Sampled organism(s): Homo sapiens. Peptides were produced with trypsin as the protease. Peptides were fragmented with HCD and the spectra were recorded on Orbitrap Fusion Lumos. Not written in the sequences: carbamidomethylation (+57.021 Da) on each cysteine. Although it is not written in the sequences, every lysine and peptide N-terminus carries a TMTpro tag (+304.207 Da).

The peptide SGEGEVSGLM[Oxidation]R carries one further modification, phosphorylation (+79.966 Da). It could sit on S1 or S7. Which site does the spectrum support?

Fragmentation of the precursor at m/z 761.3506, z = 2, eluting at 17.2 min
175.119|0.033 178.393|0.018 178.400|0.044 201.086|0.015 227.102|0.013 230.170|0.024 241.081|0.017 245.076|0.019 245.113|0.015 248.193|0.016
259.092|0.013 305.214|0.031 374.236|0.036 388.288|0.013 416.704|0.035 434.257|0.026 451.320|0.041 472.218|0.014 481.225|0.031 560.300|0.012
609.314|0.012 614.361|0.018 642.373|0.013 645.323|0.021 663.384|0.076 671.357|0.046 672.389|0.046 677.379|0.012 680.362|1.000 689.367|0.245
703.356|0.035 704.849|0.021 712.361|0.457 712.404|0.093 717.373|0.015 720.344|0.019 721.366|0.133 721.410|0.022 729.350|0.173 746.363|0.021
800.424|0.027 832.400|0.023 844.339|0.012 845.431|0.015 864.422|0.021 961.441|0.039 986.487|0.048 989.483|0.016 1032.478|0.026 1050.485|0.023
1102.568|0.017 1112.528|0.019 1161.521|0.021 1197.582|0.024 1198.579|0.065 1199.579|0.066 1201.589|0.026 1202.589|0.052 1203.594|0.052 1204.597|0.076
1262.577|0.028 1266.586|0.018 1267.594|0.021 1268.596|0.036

The site is S1: S[Phospho]GEGEVSGLM[Oxidation]R. b5 at 844.339, y8 at 864.422 and y10 at 1050.485 can be explained by S1 but not by S7.

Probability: 99%
Interpreted peaks:
| m/z | ion |
|---|---|
| 175.119 | y1 |
| 305.214 | cleaved tag |
| 560.300 | b3-H3PO4 |
| 614.361 | y6-CH4SO |
| 712.361 | precursor-H3PO4++ |
| 729.350 | precursor-CH4SO++ |
| 746.363 | b5-H3PO4 |
| 800.424 | y8-CH4SO |
| 844.339 | b5 |
| 845.431 | b6-H3PO4 |
| 864.422 | y8 |
| 986.487 | y10-CH4SO |
| 989.483 | b8-H3PO4 |
| 1032.478 | y10-H2O |
| 1050.485 | y10 |
| 1102.568 | b9-H3PO4 |